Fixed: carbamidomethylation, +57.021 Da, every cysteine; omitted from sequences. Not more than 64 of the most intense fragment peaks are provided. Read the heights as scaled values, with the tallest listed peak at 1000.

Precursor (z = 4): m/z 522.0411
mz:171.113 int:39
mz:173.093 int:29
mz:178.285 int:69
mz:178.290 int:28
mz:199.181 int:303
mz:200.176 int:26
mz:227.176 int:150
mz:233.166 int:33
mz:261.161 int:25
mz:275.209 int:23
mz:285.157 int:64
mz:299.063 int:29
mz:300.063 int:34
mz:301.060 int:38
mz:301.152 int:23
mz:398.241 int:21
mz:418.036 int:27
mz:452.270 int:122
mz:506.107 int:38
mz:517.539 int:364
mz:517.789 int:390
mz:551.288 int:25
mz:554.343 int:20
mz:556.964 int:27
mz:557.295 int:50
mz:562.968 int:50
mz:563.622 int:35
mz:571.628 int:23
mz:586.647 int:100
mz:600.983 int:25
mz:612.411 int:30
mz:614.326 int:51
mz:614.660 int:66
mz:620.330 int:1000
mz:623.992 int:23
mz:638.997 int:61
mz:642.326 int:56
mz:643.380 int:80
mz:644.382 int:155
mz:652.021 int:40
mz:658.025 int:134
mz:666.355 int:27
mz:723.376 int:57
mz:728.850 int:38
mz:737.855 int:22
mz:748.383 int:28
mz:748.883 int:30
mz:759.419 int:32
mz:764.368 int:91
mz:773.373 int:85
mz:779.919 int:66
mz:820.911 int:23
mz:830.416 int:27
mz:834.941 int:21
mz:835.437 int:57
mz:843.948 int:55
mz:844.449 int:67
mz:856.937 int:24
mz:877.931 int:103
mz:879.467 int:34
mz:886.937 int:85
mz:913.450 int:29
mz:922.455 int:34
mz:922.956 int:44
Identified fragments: {"y16+++": 620.330, "parent-NH3++++": 517.789, "parent-H2O++++": 517.539, "a2": 199.181, "b2": 227.176, "y17+++": 658.025, "y15+++": 586.647, "y14++ isotope": 844.449, "y13++": 779.919, "y12++": 723.376, "y14-NH3++": 835.437, "y14++": 843.948, "y14+++": 562.968, "y15++": 879.467, "y6": 759.419, "internal TA": 173.093, "y11++": 666.355, "internal TAQ": 301.152, "y2": 275.209, "y14-H2O++": 834.941}
Best hit: LLTAQINHLQGHFAEHKK (prob. 99%)
Monoisotopic mass: 2084.1279 Da
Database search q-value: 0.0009
Protein match: Small ribosomal subunit protein uS15 (rpsO, Q8X9M2)
Protein's organism: Escherichia coli
Observed mass: 2084.135 Da

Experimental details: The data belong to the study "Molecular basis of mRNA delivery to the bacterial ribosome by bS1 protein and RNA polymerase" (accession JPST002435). Source organism: Escherichia coli. Sample conditions: fraction: peptide SEC fraction 10. Proteins were subjected to digestion with trypsin. For these measurements the instrument was Orbitrap Fusion Lumos and fragmentation was done by HCD.